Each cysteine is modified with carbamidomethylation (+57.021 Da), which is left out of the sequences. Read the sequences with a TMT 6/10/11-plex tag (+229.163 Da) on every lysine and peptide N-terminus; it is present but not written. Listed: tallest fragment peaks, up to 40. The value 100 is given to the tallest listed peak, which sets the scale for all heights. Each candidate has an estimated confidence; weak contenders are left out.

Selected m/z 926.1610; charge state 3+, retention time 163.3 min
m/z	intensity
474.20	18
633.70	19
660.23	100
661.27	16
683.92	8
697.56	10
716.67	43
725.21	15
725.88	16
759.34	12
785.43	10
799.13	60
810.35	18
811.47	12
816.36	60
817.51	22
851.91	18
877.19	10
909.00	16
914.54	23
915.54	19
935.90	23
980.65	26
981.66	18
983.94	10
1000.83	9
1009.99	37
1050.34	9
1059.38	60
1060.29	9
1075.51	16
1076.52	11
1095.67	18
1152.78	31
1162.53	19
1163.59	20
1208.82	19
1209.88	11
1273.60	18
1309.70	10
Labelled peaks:
y5: 660.23
y7: 816.36
b14-18^2: 799.13
b19^2: 1059.38
b18^2: 1009.99
b8: 980.65
y7 isotope: 817.51
b10 or y23-18^2: 1208.82
y10: 1162.53
b9: 1095.67
b8 isotope: 981.66
y4: 474.20
y5 isotope: 661.27
y9: 1075.51
y6: 759.34
y9 isotope: 1076.52
b5 or y12-17^2: 697.56
y11: 1309.70
y18^2: 983.94
b12^2: 683.92
Assignment: ITGPVIGIDLGTTFSCVGVWQNGR (confidence 99%)
PTMs: only the fixed ones; Formula: C121[13C]4H199N32[15N]O36S; Monoisotopic mass: 2775.4581 Da; Precursor error: +1.1 ppm; Bonds covered: 11 of 23; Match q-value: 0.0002; Neutral mass: 2775.461 Da

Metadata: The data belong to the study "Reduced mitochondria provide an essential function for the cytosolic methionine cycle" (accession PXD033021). Sampled organism(s): Paratrimastix pyriformis. Digestion of the proteins employed trypsin. Setup: Orbitrap Fusion, CID. Fragment m/z values are accurate only to about 0.5.